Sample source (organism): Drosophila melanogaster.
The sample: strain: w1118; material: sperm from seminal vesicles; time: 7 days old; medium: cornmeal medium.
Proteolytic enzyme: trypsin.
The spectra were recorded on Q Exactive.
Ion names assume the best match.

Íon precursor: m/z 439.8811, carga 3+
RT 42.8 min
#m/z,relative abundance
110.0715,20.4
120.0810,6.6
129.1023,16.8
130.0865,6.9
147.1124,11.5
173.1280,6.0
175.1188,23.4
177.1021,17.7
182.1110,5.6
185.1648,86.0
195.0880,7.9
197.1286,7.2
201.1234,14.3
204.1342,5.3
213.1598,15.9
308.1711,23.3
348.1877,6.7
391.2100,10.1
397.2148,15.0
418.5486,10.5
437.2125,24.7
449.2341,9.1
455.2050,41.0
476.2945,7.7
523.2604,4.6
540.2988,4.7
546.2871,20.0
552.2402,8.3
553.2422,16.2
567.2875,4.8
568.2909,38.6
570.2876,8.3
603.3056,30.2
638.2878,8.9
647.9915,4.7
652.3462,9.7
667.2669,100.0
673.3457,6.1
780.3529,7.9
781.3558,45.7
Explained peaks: 110.0715 [imm H], 129.1023 [y1-H2O+], 130.0865 [y1-NH3+], 147.1124 [y1+], 195.0880 [b2+], 204.1342 [y2+], 308.1711 [b3+], 348.1877 [y4+], 391.2100 [b4-CH4SO+], 418.5486 [precursor-CH4SO+++], 449.2341 [y5+], 455.2050 [b4+], 540.2988 [a5+], 546.2871 [y6+], 568.2909 [b5+], 603.3056 [y7+]
Top candidate: HGLM(ox)LM(ox)GPTGSGK
Confidence: 99%
Other possibilities: n/a
Precursor error: -0.2 ppm
Bond coverage: 10 of 12
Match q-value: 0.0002
Order not shown by the fragments: H1-G2, G10-S11